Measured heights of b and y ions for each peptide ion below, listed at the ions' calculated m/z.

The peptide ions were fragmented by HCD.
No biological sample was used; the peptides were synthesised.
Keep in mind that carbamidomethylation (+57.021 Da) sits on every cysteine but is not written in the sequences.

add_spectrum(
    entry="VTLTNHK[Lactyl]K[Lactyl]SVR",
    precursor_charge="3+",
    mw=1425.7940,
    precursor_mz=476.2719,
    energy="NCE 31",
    msms={175.119: (100, "y1"), 201.123: (21, "b2"), 274.187: (34, "y2"), 281.171: (2, "y4 2+"), 314.207: (1, "b3"), 333.682: (1, "b6 2+"), 433.740: (82, "b7 2+"), 449.759: (7, "y6 2+"), 506.780: (12, "y7 2+"), 529.298: (2, "b5"), 557.304: (20, "y8 2+"), 561.336: (6, "y4"), 613.846: (37, "y9 2+"), 664.370: (33, "y10 2+"), 666.357: (3, "b6"), 761.452: (15, "y5"), 866.473: (7, "b7"), 898.510: (5, "y6"), 1012.553: (4, "y7"), 1113.601: (3, "y8")}
)

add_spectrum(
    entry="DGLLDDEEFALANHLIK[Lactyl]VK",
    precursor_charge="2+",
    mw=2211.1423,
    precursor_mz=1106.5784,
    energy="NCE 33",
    msms={147.113: (15, "y1"), 173.056: (10, "b2"), 246.181: (20, "y2"), 286.140: (100, "b3"), 399.224: (16, "b4"), 446.297: (59, "y3"), 514.251: (9, "b5"), 554.348: (3, "y9 2+"), 559.381: (28, "y4"), 589.866: (2, "y10 2+"), 629.278: (5, "b6"), 663.401: (8, "y11 2+"), 672.465: (22, "y5"), 727.922: (1, "y12 2+"), 758.320: (6, "b7"), 792.443: (3, "y13 2+"), 809.524: (20, "y6"), 849.957: (3, "y14 2+"), 887.363: (8, "b8"), 907.470: (2, "y15 2+"), 923.567: (26, "y7"), 964.012: (4, "y16 2+"), 994.604: (43, "y8"), 1034.431: (5, "b9"), 1105.468: (7, "b10"), 1107.688: (33, "y9"), 1178.726: (41, "y10"), 1218.552: (3, "b11"), 1289.590: (1, "b12"), 1325.794: (33, "y11"), 1454.837: (17, "y12"), 1540.691: (5, "b14"), 1583.879: (8, "y13"), 1653.776: (4, "b15"), 1698.906: (7, "y14"), 1766.859: (6, "b16"), 1813.933: (14, "y15"), 1927.017: (3, "y16"), 1966.976: (2, "b17")}
)

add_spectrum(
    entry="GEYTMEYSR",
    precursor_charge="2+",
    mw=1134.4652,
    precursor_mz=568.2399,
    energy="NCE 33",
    msms={175.119: (21, "y1"), 187.071: (31, "b2"), 262.151: (9, "y2"), 350.135: (8, "b3"), 425.214: (34, "y3"), 451.182: (4, "b4"), 475.208: (1, "y7 2+"), 554.257: (51, "y4"), 685.297: (93, "y5"), 786.345: (100, "y6"), 949.408: (66, "y7")}
)

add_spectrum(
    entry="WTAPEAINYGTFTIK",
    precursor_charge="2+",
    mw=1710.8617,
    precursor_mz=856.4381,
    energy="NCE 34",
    msms={147.113: (30, "y1"), 260.197: (19, "y2"), 288.134: (30, "b2"), 359.171: (5, "b3"), 361.245: (21, "y3"), 508.313: (19, "y4"), 585.267: (2, "b5"), 609.361: (17, "y5"), 666.382: (62, "y6"), 677.356: (31, "y12 2+"), 712.875: (3, "y13 2+"), 829.445: (48, "y7"), 943.488: (100, "y8"), 1056.572: (56, "y9"), 1127.609: (71, "y10"), 1256.652: (30, "y11"), 1353.705: (95, "y12"), 1424.742: (29, "y13"), 1525.790: (9, "y14")}
)

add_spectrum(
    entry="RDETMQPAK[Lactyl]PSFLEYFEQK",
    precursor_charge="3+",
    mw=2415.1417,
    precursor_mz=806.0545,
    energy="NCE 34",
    msms={147.113: (19, "y1"), 272.135: (5, "b2"), 275.171: (12, "y2"), 401.178: (5, "b3"), 502.226: (13, "b4"), 551.282: (22, "y4"), 633.266: (30, "b5"), 714.346: (23, "y5"), 761.325: (100, "b6"), 843.388: (25, "y6"), 929.415: (81, "b8"), 956.472: (18, "y7"), 1103.541: (19, "y8"), 1129.531: (49, "b9"), 1130.528: (28, "y18 2+"), 1190.573: (14, "y9"), 1287.626: (98, "y10"), 1487.742: (7, "y11")}
)

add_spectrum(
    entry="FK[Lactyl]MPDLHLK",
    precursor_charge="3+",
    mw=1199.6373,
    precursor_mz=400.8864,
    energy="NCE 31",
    msms={147.113: (52, "y1"), 199.132: (27, "y3 2+"), 255.674: (62, "y4 2+"), 260.197: (25, "y2"), 313.187: (6, "y5 2+"), 348.192: (100, "b2"), 361.713: (60, "y6 2+"), 397.256: (25, "y3"), 427.234: (15, "y7 2+"), 479.232: (43, "b3"), 510.340: (15, "y4"), 527.292: (5, "y8 2+"), 625.367: (15, "y5"), 691.312: (16, "b5"), 722.420: (85, "y6"), 804.396: (1, "b6"), 853.460: (6, "y7")}
)

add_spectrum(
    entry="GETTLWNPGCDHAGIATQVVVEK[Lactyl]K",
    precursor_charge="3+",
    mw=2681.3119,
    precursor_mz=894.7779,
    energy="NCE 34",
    msms={147.113: (33, "y1"), 187.071: (54, "b2"), 288.119: (15, "b3"), 347.229: (100, "y2"), 476.271: (47, "y3"), 575.340: (69, "y4"), 674.408: (41, "y5"), 688.330: (16, "b6"), 726.414: (8, "y13 2+"), 773.477: (14, "y6"), 1002.583: (19, "y8"), 1073.620: (36, "y9"), 1243.726: (24, "y11"), 1314.763: (21, "y12"), 1451.822: (14, "y13")}
)

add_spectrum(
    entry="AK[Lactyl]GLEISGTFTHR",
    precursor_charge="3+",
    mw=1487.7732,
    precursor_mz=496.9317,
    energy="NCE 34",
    msms={175.119: (53, "y1"), 207.116: (2, "y3 2+"), 272.160: (24, "b2"), 280.651: (7, "y4 2+"), 312.178: (15, "y2"), 329.182: (22, "b3"), 331.174: (5, "y5 2+"), 359.685: (5, "y6 2+"), 386.216: (9, "b7 2+"), 403.201: (9, "y7 2+"), 413.226: (32, "y3"), 442.266: (11, "b4"), 459.743: (5, "y8 2+"), 465.251: (3, "b9 2+"), 524.265: (4, "y9 2+"), 560.294: (39, "y4"), 571.309: (21, "b5"), 580.807: (2, "y10 2+"), 609.317: (5, "y11 2+"), 661.342: (18, "y5"), 684.393: (3, "b6"), 709.375: (3, "y12 2+"), 718.363: (55, "y6"), 805.395: (100, "y7"), 918.479: (27, "y8"), 1047.522: (13, "y9"), 1217.627: (2, "y11")}
)

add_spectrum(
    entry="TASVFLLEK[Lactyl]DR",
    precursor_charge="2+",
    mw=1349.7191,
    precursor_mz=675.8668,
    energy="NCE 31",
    msms={173.092: (71, "b2"), 175.119: (100, "y1"), 260.124: (32, "b3"), 290.146: (22, "y2"), 423.240: (1, "y6 2+"), 490.262: (33, "y3"), 506.261: (14, "b5"), 619.305: (43, "y4"), 732.389: (88, "y5"), 845.473: (66, "y6"), 992.541: (100, "y7"), 1091.609: (8, "y8"), 1176.615: (1, "b10"), 1178.642: (40, "y9"), 1249.679: (3, "y10")}
)